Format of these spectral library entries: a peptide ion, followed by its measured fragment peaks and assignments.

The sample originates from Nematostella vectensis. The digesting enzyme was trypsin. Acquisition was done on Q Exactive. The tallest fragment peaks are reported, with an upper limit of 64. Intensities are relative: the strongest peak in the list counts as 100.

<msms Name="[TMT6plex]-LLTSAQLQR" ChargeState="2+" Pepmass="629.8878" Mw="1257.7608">
<mass_to_charge>101.07 110.07 112.09 116.07 120.08 133.04 136.08 140.05 158.09 158.14 175.12 176.16 188.16 200.10 230.17 242.15 248.18 268.14 286.15 301.24 303.18 304.70 315.26 329.24 343.25 349.22 358.23 376.27 382.21 388.18 399.23 416.26 422.26 433.30 456.34 489.36 501.29 544.32 557.38 576.31 597.88 602.33 607.87 615.36 626.41 644.41 687.46 697.44 702.39 702.45 715.45 732.48 803.43 815.51 843.51 916.52 922.46 956.59 1029.60 1057.61 1083.62 1100.64 1101.63 1240.75</mass_to_charge>
<intensity>12.9 12.1 6.6 5.1 4.8 2.5 5.6 3.7 9.2 3.9 53.7 11.9 12.2 3.4 80.1 5.2 10.1 5.4 9.1 2.6 5.0 3.8 20.3 3.7 35.5 6.6 2.6 12.5 3.5 2.7 3.9 2.7 3.1 2.7 15.1 3.3 7.2 3.0 9.7 8.9 5.4 3.5 5.3 3.9 6.5 13.5 3.7 4.8 6.5 4.2 18.6 6.1 22.0 5.5 34.0 33.2 2.6 10.1 13.9 2.9 7.7 23.3 100.0 5.0</intensity>
<label>"Q immonium" "" "R-NH3 immonium" "" "" "" "" "" "y1-NH3" "" "y1" "" "" "internal-AQ" "cleaved tag" "internal-QL" "" "" "y2-NH3" "" "y2" "" "a1" "" "b1" "" "" "" "" "internal-TSAQ" "y3-NH3" "y3" "" "" "b2" "" "" "y4" "b3" "" "" "" "" "y5" "b4-H2O" "b4" "a5" "b5-H2O" "y6" "" "b5" "" "y7" "a6" "b6" "y8" "" "b7" "" "" "" "" "" ""</label>
</msms>
ID confidence: 0.99

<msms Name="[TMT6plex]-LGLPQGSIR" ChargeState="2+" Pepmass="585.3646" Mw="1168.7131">
<mass_to_charge>102.09 110.07 112.09 115.09 116.07 120.08 136.08 156.11 158.09 158.14 173.13 175.12 176.16 184.17 188.16 201.12 226.12 229.17 230.17 248.18 271.18 283.14 284.18 288.20 305.71 314.22 315.26 343.25 352.16 363.20 369.74 370.17 376.27 398.25 400.27 415.23 460.27 465.24 477.32 485.36 513.36 564.35 570.36 597.33 640.34 657.37 710.47 738.47 770.45 795.49 797.96 807.42 827.47 846.51 854.53 863.50 864.51 882.52 889.54 940.55 994.57 1011.59 1151.70 1161.63</mass_to_charge>
<intensity>4.7 19.5 9.5 11.1 4.6 5.2 4.5 5.7 13.2 5.1 6.8 72.9 15.6 3.8 13.4 3.3 15.8 5.4 100.0 5.6 11.0 6.9 4.6 5.5 4.1 6.4 20.8 26.9 5.5 3.2 4.8 6.8 11.1 10.5 37.5 6.3 5.3 4.3 3.4 24.8 84.7 3.6 4.8 4.9 14.7 44.0 4.4 11.5 7.1 10.3 7.8 4.4 53.0 4.3 9.3 5.6 10.0 26.4 3.4 23.2 13.0 63.9 13.6 4.6</intensity>
<label>"" "" "R-NH3 immonium" "" "" "" "" "" "y1-NH3" "" "internal-SI-CO" "y1" "" "" "" "internal-SI" "internal-PQ" "" "cleaved tag" "" "y2-NH3" "internal-PQG" "" "y2" "" "" "a1" "b1" "" "" "" "internal-PQGS" "" "" "b2" "y4-NH3" "" "" "" "a3" "b3" "" "" "" "y6-NH3" "y6" "a5" "b5" "y7" "b6" "" "" "y8" "" "a7" "" "b7-H2O" "b7" "" "" "" "" "" ""</label>
</msms>
ID confidence: 0.99

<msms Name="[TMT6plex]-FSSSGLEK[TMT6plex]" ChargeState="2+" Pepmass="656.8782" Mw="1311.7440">
<mass_to_charge>100.10 110.07 120.08 140.05 158.13 176.16 188.16 218.15 229.16 230.17 248.18 301.21 313.24 330.27 349.24 376.27 377.24 400.27 436.27 464.27 487.31 505.32 518.29 523.31 533.29 551.30 578.31 610.34 618.40 620.32 633.87 638.33 638.87 641.87 675.42 677.34 692.35 695.35 759.47 762.45 778.39 780.44 808.44 849.48 909.48 918.50 926.46 936.51 937.48 954.50 955.49 996.50 998.49 1065.57 1083.58 1119.60 1125.60 1136.61 1137.60 1154.62 1155.62 1155.72 1294.73</mass_to_charge>
<intensity>1.5 2.0 1.3 2.2 4.4 13.9 9.7 1.1 1.5 89.0 2.3 1.7 1.2 1.5 13.9 31.1 22.8 1.2 3.8 12.9 1.2 12.6 1.3 4.1 2.0 8.9 1.9 3.0 4.5 1.8 1.8 6.0 1.6 4.4 12.0 1.1 1.4 11.0 1.1 10.8 1.6 6.4 12.1 12.4 3.0 2.4 1.6 26.0 16.3 1.3 9.0 1.4 2.8 1.2 18.1 1.8 2.8 3.3 12.7 48.6 100.0 1.3 14.1</intensity>
<label>"" "" "F immonium" "" "" "" "" "" "" "cleaved tag" "" "" "" "" "a1" "y1" "b1" "" "a2" "b2" "y2-H2O" "y2" "" "a3" "b3-H2O" "b3" "" "a4" "y3" "b4-H2O" "" "b4" "" "" "y4" "b5-H2O" "" "b5" "" "y5" "" "a6" "b6" "y6" "a7" "y7-H2O" "" "y7" "b7" "" "" "" "" "" "" "" "" "" "" "" "" "" ""</label>
</msms>
ID confidence: 0.99

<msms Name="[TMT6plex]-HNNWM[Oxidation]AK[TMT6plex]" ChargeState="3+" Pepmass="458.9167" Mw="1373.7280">
<mass_to_charge>110.07 132.08 158.13 159.09 170.06 170.12 175.12 176.16 184.12 188.16 227.14 229.17 230.17 248.18 253.10 265.68 273.21 275.65 289.65 301.21 326.67 339.23 344.21 350.20 365.24 367.23 374.17 376.27 391.20 414.29 419.77 424.20 426.27 431.24 443.28 446.31 447.31 453.27 473.33 481.27 498.30 503.32 530.35 567.32 578.29 594.35 595.31 608.88 694.41 716.43 718.36 736.37 753.40 758.48 764.36 852.54 913.58 916.60 917.47 1059.63 1061.62 1217.75 1293.71 1310.73</mass_to_charge>
<intensity>18.8 3.9 3.6 60.1 9.8 3.8 6.7 13.0 3.9 4.8 3.2 2.9 55.4 11.0 4.2 4.5 3.2 11.5 5.9 3.8 3.0 5.8 9.4 3.3 3.0 21.9 4.6 36.4 4.2 5.1 10.0 3.8 3.2 3.3 6.8 3.0 63.5 3.3 11.2 30.6 4.7 4.0 35.7 23.5 2.8 11.5 59.0 5.3 3.8 3.1 16.5 19.4 15.1 9.7 8.3 39.0 5.1 100.0 3.9 3.2 4.1 14.3 7.2 3.6</intensity>
<label>"H immonium" "" "" "W immonium" "" "" "" "" "b1^2" "" "" "" "cleaved tag" "" "" "" "" "" "b3-NH3^2" "" "" "a1" "" "" "" "b1" "" "y1" "b4^2" "" "" "" "" "" "" "" "y2" "a2" "" "b2" "" "" "y3-CH4SO" "a3" "b3-NH3" "y3" "b3" "" "" "y4-CH4SO" "" "" "" "" "b4-NH3" "" "" "" "" "" "" "" "" ""</label>
</msms>
ID confidence: 0.99

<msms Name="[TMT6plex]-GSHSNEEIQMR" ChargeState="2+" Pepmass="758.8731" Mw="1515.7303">
<mass_to_charge>101.07 110.07 112.09 120.08 133.04 158.09 158.14 175.12 176.16 188.16 215.07 230.17 232.09 248.18 272.17 284.09 287.19 289.13 290.08 306.16 346.23 356.68 357.24 374.22 375.10 387.25 399.18 413.13 417.19 421.20 471.73 483.29 511.28 542.26 547.30 606.30 676.34 708.86 712.35 743.86 796.49 813.51 841.39 884.55 919.43 942.45 952.43 970.44 995.59 1006.46 1012.61 1055.53 1083.52 1143.52 1195.62 1211.58 1230.55 1287.57 1302.68 1341.58 1358.61 1359.61 1480.71 1498.72</mass_to_charge>
<intensity>5.7 5.3 7.1 21.5 13.8 9.7 13.4 37.5 12.1 7.7 10.0 41.3 9.8 7.2 9.7 10.4 10.4 7.2 6.7 6.6 7.0 5.3 6.7 13.1 9.9 6.0 4.8 10.3 5.0 16.6 8.5 9.4 13.5 15.8 19.8 7.2 12.6 11.2 7.3 5.0 7.1 29.3 11.2 11.7 7.0 7.3 6.5 67.6 4.6 21.5 6.4 4.9 14.3 11.1 6.2 10.7 6.6 14.4 12.5 14.3 44.9 100.0 6.5 26.6</intensity>
<label>"Q immonium" "H immonium" "R-NH3 immonium" "" "" "y1-NH3" "" "y1" "" "" "" "cleaved tag" "" "" "" "" "b1" "y2-NH3" "" "y2" "a2" "b5^2" "" "b2" "" "" "" "" "y3-NH3" "b6^2" "" "a3" "b3" "b8^2" "y4" "b9^2" "y5" "" "b5" "" "" "" "b6" "" "y7" "a7" "b7-H2O" "b7" "" "y8" "" "a8" "b8" "y9" "" "b9" "y10" "" "" "" "" "" "" ""</label>
</msms>
ID confidence: 0.99

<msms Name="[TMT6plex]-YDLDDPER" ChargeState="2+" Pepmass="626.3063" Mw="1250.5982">
<mass_to_charge>109.03 110.07 112.02 112.09 115.09 116.07 120.08 122.04 136.08 138.05 140.05 144.06 150.05 158.09 158.14 164.05 168.06 175.12 176.16 182.06 186.08 188.16 199.11 204.09 221.09 223.04 227.10 230.17 244.13 248.18 266.08 269.12 284.09 289.09 304.16 307.10 314.14 325.11 351.20 355.19 359.21 365.24 369.21 376.27 383.20 384.19 392.27 393.23 401.21 493.24 508.26 513.25 516.24 554.28 594.38 605.33 621.34 664.43 736.37 744.35 779.41 851.39 1077.48 1094.47</mass_to_charge>
<intensity>2.6 9.8 3.0 4.9 2.4 3.0 2.2 3.7 3.1 14.3 97.5 2.3 9.1 4.9 3.1 12.1 19.8 59.0 8.9 5.6 4.6 4.2 2.6 3.4 4.6 5.1 6.3 40.8 2.4 23.9 12.0 2.4 7.6 5.8 2.0 13.0 2.2 6.8 3.3 2.1 1.9 3.6 12.4 6.8 4.9 11.0 2.3 6.0 100.0 10.6 20.7 2.8 7.3 2.4 2.4 4.6 4.9 2.0 21.9 4.5 6.2 54.2 2.0 7.2</intensity>
<label>"" "" "" "R-NH3 immonium" "" "" "" "" "Y immonium" "" "" "" "" "y1-NH3" "" "" "" "y1" "" "" "" "" "internal-PE-CO" "" "" "" "internal-PE" "cleaved tag" "" "" "" "" "" "" "y2" "" "" "" "" "" "" "a1" "" "" "y3-H2O" "y3-NH3" "" "b1" "y3" "" "b2" "" "y4" "" "" "" "b3" "" "b4" "y6" "" "b5" "b7" ""</label>
</msms>
ID confidence: 0.99